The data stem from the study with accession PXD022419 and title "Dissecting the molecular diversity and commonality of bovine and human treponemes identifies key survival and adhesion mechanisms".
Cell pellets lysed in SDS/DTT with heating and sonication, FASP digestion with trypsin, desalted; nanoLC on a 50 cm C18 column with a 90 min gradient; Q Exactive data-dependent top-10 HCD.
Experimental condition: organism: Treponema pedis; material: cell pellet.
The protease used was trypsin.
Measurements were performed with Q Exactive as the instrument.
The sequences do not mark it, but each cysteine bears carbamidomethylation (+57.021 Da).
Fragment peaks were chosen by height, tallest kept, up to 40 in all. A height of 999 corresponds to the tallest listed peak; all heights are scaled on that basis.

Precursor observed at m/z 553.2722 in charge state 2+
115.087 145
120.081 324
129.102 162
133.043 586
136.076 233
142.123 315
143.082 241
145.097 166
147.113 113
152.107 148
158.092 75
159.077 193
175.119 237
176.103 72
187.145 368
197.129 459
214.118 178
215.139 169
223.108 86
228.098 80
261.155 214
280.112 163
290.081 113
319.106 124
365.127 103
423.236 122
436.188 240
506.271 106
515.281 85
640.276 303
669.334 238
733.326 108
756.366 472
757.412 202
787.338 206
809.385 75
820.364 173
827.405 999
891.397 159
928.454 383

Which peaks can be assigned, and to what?
| m/z | ion |
|---|---|
| 120.081 | F immonium |
| 136.076 | Y immonium |
| 158.092 | y1-17 |
| 175.119 | y1 |
| 187.145 | a2 |
| 197.129 | b2-18 |
| 215.139 | b2 |
| 423.236 | y3 |
| 506.271 | y4-64 |
| 669.334 | y5-64 |
| 733.326 | y5 |
| 756.366 | y6-64 |
| 820.364 | y6 |
| 827.405 | y7-64 |
| 891.397 | y7 |
| 928.454 | y8-64 |

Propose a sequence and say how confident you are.
LTASYM[Oxidation]FTR (confidence 0.99)
Probably co-isolated: TGCFGFCEK [z=2] - y1 147.113, b2 159.077, b3 319.106, y3 436.188, y5 640.276, y6 787.338